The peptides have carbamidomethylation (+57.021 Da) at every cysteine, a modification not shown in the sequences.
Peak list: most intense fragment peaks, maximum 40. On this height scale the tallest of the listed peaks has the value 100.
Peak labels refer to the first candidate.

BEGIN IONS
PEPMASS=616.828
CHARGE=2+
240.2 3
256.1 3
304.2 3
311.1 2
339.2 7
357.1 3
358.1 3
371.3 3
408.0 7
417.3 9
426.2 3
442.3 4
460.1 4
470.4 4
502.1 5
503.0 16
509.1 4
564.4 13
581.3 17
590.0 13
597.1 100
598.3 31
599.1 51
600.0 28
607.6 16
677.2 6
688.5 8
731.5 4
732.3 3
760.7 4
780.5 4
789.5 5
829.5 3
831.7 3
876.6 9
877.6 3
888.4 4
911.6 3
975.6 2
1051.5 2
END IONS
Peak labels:
* 304.2 = y2 +ER
* 417.3 = y3 +L
* 688.5 = y6 +ASL
* 789.5 = y7 +T
* 876.6 = y8 +S
* 975.6 = y9 +V
* 357.1 = b3 +EQV
* 240.2 = b2-18
* 339.2 = b3-18
* 426.2 = b4-18
* 911.6 = b9-18
* 607.6 = precursor-18(2+)
* 877.6 = y8 iso1
Possible sequences:
1) EQVSTASLLER: 99%
PTMs: none | Elemental formula: C51H89N15O20 | Calculated mass: 1231.6408 Da | Backbone bonds with an ion: 6 of 10 | Protein match: GTPase-activating protein GYP5 (GYP5, Q12344) | Taxon: Saccharomyces cerevisiae | Observed mass: 1231.641 Da | Residues whose order the peaks leave open: E1-Q2, A6-L8, E10-R11

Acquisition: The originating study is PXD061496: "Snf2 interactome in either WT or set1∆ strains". Sample origin: Saccharomyces cerevisiae. Digestion of the proteins employed trypsin. Spectrometer: Orbitrap Fusion. Fragments were measured at unit resolution, so match them within 0.5 m/z.